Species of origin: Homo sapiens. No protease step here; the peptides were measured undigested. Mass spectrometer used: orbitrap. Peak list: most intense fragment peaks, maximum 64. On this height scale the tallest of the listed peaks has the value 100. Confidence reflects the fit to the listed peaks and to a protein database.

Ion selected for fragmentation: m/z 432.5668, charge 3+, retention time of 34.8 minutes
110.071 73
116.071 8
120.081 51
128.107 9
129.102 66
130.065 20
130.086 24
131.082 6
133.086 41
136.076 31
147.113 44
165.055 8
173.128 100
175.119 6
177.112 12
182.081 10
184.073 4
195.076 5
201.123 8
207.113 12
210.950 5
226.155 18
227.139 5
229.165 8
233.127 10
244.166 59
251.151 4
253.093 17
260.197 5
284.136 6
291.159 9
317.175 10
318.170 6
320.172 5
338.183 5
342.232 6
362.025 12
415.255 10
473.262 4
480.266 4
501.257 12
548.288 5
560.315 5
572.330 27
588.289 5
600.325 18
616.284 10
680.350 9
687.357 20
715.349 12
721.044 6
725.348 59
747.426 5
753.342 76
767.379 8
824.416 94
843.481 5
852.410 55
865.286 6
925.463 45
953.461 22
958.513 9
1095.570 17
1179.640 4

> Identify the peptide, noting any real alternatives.
1. SIHDARSWVPK [0.99]

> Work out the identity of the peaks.
a2	173.128
H immonium	110.071
y1-H2O	129.102
y2	244.166
a8	925.463
y1	147.113
y1-NH3	130.086
b8	953.461
y2-H2O	226.155
y9	1095.570
ARSW internal	501.257
y8	958.513
b6	680.350
b2	201.123
b7	767.379
y9++	548.288
y2-NH3	227.139
b3	338.183
b3-H2O	320.172
y7	843.481

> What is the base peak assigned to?
mz=173.128; ion=a2; description=the first 2 residues (SI), charge 1+, minus CO

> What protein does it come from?
Serine/threonine-protein kinase 40 (STK40, Q8N2I9), residues 391 to 401.

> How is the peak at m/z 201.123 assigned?
Ion: b2. m/z: 201.123. Corresponds to the first 2 residues (SI), charge 1+.

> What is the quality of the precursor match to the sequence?
By calculation the m/z is 432.5667, which means an error of +0.3 ppm.